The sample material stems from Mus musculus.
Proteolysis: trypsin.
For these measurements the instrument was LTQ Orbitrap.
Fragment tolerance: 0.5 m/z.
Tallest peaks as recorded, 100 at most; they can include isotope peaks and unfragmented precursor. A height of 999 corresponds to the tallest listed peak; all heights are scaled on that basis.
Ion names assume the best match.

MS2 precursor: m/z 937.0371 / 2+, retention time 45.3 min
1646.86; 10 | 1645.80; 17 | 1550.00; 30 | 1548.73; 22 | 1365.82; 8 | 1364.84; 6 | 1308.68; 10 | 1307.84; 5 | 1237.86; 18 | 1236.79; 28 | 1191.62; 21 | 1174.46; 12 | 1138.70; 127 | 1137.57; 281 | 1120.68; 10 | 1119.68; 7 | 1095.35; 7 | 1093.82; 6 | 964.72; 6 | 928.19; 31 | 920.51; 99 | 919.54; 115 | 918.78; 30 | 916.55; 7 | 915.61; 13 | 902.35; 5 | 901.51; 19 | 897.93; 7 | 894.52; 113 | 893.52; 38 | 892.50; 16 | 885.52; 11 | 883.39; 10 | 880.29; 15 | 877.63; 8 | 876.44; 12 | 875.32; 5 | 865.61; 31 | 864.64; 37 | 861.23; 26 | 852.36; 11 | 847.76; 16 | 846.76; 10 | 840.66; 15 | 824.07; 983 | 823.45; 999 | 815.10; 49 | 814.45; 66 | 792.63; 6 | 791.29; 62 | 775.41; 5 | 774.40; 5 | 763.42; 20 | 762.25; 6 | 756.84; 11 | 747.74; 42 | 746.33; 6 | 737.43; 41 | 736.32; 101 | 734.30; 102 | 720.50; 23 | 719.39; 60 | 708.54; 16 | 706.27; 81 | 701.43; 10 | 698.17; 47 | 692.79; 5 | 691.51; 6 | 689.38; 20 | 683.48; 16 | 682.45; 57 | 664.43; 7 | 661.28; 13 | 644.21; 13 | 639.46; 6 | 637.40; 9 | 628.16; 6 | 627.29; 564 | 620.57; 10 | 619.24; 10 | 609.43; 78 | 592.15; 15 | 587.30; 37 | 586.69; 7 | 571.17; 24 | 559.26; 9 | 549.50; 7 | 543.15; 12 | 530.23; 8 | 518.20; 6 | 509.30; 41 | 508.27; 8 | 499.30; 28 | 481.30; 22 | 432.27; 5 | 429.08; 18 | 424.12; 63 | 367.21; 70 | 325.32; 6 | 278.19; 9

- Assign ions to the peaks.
  y6 682.45; y11 1137.57; y12 1236.79; y16 1548.73; y17(2+) 823.45; b5 509.30; b8 736.32; b13 1191.62; y17-H2O(2+) 814.45; b8-NH3 719.39; a5 481.30; a7 609.43; p-H2O(2+) 928.19; y6+i 683.48; b8-NH3+i 720.50; b8+i 737.43; y11+i 1138.70; y12+i 1237.86

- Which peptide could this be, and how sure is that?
  NLPPSGAVPVTGTPPHVVK[Label:13C(6)]
ID confidence: firm

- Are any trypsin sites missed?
  No missed cleavages.